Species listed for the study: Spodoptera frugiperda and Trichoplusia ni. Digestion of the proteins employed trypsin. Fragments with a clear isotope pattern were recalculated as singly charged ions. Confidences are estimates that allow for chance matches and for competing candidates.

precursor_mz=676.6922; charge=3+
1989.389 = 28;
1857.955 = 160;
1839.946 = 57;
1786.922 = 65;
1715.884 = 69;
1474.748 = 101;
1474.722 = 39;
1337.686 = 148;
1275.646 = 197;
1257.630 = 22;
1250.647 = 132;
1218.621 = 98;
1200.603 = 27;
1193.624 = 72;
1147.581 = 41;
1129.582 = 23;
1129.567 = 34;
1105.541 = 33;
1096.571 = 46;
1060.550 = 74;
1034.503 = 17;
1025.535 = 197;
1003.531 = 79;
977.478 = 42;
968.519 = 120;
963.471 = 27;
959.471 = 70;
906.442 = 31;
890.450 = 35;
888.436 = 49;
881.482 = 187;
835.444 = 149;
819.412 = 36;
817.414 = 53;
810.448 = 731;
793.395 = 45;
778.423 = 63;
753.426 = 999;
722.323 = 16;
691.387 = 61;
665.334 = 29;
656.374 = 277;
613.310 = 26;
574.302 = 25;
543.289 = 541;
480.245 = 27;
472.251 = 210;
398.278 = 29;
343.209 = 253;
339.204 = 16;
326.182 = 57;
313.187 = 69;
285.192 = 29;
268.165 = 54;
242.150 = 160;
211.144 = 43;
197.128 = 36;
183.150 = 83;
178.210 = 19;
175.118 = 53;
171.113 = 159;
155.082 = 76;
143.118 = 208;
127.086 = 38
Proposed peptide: GLAALQHSGPAGSAGPLAEPAR 99%
Modified residues: none; Elemental formula: C87H142N28O28; Theoretical neutral mass: 2027.0548 Da; Error: -0.0 ppm; Bond coverage: 18 of 21; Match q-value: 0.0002; Source protein: WD repeat-containing protein 7 isoform X1 (LOC113504196, A0A7E5WN36); Residues: 658-679; Precursor neutral mass: 2027.055 Da; Stretches of unproven order: G1-L2, L5-Q6, P20-A21
Identified fragments:
internal-GP-CO	127.086
a2	143.118
internal-GP	155.082
b2	171.113
y1	175.118
internal-PL-CO	183.150
internal-PL	211.144
b3	242.150
internal-GPL	268.165
a4	285.192
b4	313.187
y3-NH3	326.182
internal-AGPL	339.204
y3	343.209
y4	472.251
y5	543.289
b13^2	574.302
y6	656.374
b7	691.387
y7	753.426
b8	778.423
y17-NH3^2	793.395
y8	810.448
b9	835.444
y9	881.482
y10	968.519
b11	1003.531
y11	1025.535
b12	1060.550
y12	1096.571
b13-H2O	1129.582
b13	1147.581
y13	1193.624
b14-H2O	1200.603
b14	1218.621
y14	1250.647
b15-H2O	1257.630
b15	1275.646
y15	1337.686
y16	1474.748
y18	1715.884
y19	1786.922
y20-H2O	1839.946
y20	1857.955